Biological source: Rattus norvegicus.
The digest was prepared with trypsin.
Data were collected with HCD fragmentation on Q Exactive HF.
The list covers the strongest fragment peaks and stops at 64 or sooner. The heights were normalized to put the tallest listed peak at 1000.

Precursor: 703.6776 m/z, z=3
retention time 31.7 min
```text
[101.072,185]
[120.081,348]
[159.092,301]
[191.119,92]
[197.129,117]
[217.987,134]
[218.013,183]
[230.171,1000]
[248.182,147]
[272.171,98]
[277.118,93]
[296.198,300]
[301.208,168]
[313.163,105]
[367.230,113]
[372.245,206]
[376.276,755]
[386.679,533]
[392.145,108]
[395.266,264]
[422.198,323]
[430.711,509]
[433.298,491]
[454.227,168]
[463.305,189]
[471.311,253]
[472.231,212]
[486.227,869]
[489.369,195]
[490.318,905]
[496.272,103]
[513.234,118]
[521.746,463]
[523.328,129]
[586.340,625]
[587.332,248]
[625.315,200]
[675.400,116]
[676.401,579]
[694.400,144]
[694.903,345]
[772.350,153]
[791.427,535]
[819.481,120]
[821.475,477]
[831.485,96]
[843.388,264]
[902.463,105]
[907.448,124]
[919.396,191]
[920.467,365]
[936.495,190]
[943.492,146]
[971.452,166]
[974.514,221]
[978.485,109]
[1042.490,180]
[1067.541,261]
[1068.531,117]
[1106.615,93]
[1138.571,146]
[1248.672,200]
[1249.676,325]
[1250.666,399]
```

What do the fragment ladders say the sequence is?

A precursor at m/z 703.6776 with charge 3+ means a neutral mass of 2108.011 Da.

y ladder as read from the C-terminus, with water plus a proton (19.018) as the base:
y1 376.276: +357.258 = K(+229.16)
y2 490.318: +114.042 = N
y3 676.401: +186.083 = W
y4 791.427: +115.026 = D
y5 920.467: +129.040 = E
y6 1067.541: +147.074 = F
y7 1138.571: +71.030 = A
From the last y ion up to MH+: 970.45 = an open gap

b ladder (N-terminus first), start = proton (1.007):
b1 367.230: +366.223 = H with the terminal +229.16
b2 496.272: +129.042 = E
b3 625.315: +129.043 = E
b4 772.350: +147.035 = M(+15.99)
b5 843.388: +71.038 = A
b6 971.452: +128.064 = Q
b7 1042.490: +71.038 = A

Answer: the peptide is (+229.16)-HEEM(+15.99)AQAFEDWNK(+229.16), with calculated mass 2108.004 Da.

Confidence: very high
Peak annotations:
- whole tag, 230.171
- y2, 490.318
- b6++, 486.227
- y1, 376.276
- y3, 676.401
- y4, 791.427
- b4++, 386.679
- b7++, 521.746
- y5, 920.467
- imm F, 120.081
- b5++, 422.198
- imm W, 159.092
- b5, 843.388
- y6, 1067.541
- b3, 625.315
- imm Q, 101.072
- b7, 1042.490
- b6, 971.452
- b4, 772.350
- y7, 1138.571
- b6-CH4SO, 907.448
- b7-NH3++, 513.234
- b1, 367.230
- b7-CH4SO, 978.485
- int(FED), 392.145
- y5-H2O, 902.463
- b3++, 313.163
- b2, 496.272
- int(FE), 277.118